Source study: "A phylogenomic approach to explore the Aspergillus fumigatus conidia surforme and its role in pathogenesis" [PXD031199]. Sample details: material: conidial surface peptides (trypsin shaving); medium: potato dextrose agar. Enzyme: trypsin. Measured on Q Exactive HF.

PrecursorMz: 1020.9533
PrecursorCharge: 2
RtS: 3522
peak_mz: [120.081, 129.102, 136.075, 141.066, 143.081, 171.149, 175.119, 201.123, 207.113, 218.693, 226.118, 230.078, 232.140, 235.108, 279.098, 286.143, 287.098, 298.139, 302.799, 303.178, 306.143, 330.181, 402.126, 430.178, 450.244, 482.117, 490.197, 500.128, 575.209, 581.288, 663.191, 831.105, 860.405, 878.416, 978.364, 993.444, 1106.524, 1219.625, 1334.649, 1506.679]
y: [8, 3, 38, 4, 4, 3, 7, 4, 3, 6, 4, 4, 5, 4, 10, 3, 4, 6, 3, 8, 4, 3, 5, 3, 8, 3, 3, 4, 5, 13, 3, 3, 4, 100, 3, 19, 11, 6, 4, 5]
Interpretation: AAYDNGDDLIDPAEMFAGR, 99%
Formula: C87H129N23O32S
Calculated mass: 2039.8895 Da
Precursor mass error: +1.3 ppm
Backbone bonds with an ion: 13 of 18
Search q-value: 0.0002
Neutral mass: 2039.892 Da
Stretches of unproven order: D4-N5, G6-D7, P12-E14
Peak assignments: 175.119 -> y1 +R, 232.140 -> y2 +G, 303.178 -> y3 +A, 450.244 -> y4 +F, 581.288 -> y5 +M, 878.416 -> y8 +PAE, 993.444 -> y9 +D, 1106.524 -> y10 +I, 1219.625 -> y11 +L, 1334.649 -> y12 +D, 1506.679 -> y14 +GD, 143.081 -> b2 +AA, 306.143 -> b3 +Y, 860.405 -> y8-H2O, 575.209 -> b6-NH3, 207.113 -> internal-AY-CO, 230.078 -> internal-DN, 235.108 -> internal-AY, 279.098 -> internal-YD, 287.098 -> internal-DNG, 298.139 -> internal-PAE, 402.126 -> internal-DNGD, 120.081 -> Imm-F, 136.075 -> Imm-Y